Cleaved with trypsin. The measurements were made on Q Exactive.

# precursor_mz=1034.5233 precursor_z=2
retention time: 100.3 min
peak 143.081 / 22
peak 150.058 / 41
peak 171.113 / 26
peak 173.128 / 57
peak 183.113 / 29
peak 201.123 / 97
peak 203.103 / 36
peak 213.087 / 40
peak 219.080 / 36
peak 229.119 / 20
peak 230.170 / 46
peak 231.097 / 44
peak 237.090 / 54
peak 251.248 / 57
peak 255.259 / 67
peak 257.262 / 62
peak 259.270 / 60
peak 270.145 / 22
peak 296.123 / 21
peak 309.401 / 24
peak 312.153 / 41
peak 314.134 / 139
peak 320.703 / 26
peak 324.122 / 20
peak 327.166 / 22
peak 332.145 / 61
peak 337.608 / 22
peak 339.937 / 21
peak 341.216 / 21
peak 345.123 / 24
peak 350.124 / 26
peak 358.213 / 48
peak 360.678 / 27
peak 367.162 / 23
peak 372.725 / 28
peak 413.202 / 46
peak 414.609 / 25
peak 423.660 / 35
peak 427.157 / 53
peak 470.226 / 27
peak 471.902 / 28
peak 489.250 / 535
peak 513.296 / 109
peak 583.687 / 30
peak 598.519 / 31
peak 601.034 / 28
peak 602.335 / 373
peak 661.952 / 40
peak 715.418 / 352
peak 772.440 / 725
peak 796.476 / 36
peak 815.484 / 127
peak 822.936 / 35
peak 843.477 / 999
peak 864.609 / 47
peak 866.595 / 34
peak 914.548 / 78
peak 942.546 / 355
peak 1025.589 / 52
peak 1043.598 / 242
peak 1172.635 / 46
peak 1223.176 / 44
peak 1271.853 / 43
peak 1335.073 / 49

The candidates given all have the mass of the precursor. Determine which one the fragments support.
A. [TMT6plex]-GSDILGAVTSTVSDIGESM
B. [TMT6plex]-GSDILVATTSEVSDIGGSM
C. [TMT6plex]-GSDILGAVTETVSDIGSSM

Best fit: C

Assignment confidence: firm, 99%
Peak annotations: y1 = 150.06; internal LG = 171.11; internal VT-CO = 173.13; internal VT-H2O = 183.11; internal VT = 201.12; internal TE-CO = 203.10; internal TE-H2O = 213.09; y2-H2O = 219.08; internal DI = 229.12; whole tag = 230.17; internal TE = 231.10; y2 = 237.09; internal TET-H2O = 314.13; y3 = 324.12; internal TET = 332.15; internal LGAV = 341.22; b3 = 489.25; b4 = 602.34; b5 = 715.42; b6 = 772.44; a7 = 815.48; b7 = 843.48; a8 = 914.55; b8 = 942.55; b9-H2O = 1025.59; b9 = 1043.60; b10 = 1172.64